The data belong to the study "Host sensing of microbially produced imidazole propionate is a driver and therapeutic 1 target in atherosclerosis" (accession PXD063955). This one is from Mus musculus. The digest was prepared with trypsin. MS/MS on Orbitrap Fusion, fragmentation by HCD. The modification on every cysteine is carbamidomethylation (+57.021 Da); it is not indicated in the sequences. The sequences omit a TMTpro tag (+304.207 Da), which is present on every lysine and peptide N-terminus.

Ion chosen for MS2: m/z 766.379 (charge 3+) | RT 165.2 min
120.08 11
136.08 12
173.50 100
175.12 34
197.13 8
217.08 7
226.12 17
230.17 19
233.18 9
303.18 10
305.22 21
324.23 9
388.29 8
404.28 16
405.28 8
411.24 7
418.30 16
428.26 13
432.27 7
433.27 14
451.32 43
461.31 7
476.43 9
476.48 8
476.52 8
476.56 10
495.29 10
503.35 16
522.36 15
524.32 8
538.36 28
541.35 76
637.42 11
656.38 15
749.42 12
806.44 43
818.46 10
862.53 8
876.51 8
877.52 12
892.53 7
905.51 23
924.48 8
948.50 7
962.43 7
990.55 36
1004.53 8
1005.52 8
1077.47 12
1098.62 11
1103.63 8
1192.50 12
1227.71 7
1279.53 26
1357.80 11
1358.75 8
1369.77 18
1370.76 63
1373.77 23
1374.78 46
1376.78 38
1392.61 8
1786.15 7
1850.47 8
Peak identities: y1 175.12; y2 303.18; y7 962.43; y8 1077.47; y9 1192.50; y10 1279.53; y11 1392.61; b1 404.28; b2 503.35; b4 749.42; b5 806.44; b6 905.51; a6 877.52; intact tag 305.22
Matches:
- VVMDGVISDDECQELQR: 0.90
Modified residues: only the fixed ones
Theoretical neutral mass: 2296.1000 Da
Explained intensity: 23%
Bond coverage: 11 of 16
Protein: Prolyl 3-hydroxylase 1 (P3h1, Q3V1T4)
Protein positions: 475-491
Taxon: Mus musculus
Precursor neutral mass: 2296.115 Da
Likely co-fragmented peptide: LLDGDEGPNTGGM(+15.99)GAYCPAPQVSK (4+), giving y1 451.32; y2 538.36; y3 637.42; b5 818.46; y5 862.53; b7 1004.53